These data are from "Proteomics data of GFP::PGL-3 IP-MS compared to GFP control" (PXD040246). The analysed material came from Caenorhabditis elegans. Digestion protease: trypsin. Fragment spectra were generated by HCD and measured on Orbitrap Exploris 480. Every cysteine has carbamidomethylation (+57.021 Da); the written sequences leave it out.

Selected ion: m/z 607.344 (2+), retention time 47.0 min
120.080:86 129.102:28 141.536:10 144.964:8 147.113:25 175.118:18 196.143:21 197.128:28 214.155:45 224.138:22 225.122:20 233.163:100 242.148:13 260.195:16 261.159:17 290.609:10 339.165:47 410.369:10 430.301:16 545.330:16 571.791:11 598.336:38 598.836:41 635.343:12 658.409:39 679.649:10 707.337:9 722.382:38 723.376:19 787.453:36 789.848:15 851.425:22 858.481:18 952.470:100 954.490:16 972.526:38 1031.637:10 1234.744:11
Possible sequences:
1) QLNAELDGLLK (secure)
Mods: none; Elemental formula: C53H92N14O18; Calculated monoisotopic mass: 1212.6714 Da; Explained intensity: 46%; Bond coverage: 8 of 10; Source protein: Uncharacterized protein (C01G8.1, P91011); Position in protein: 236-246; Species: Caenorhabditis elegans; Order not fixed by the main ion series: Q1-L2, G8-L9
Peak labels:
ion	m/z
y1-H2O	129.102
y1	147.113
a2	214.155
b2-H2O	224.138
b2-NH3	225.122
b2	242.148
y2	260.195
b3-NH3	339.165
y4	430.301
y5	545.330
precursor-H2O++	598.336
precursor-NH3++	598.836
y6	658.409
y7	787.453
y8	858.481
b9	954.490
y9	972.526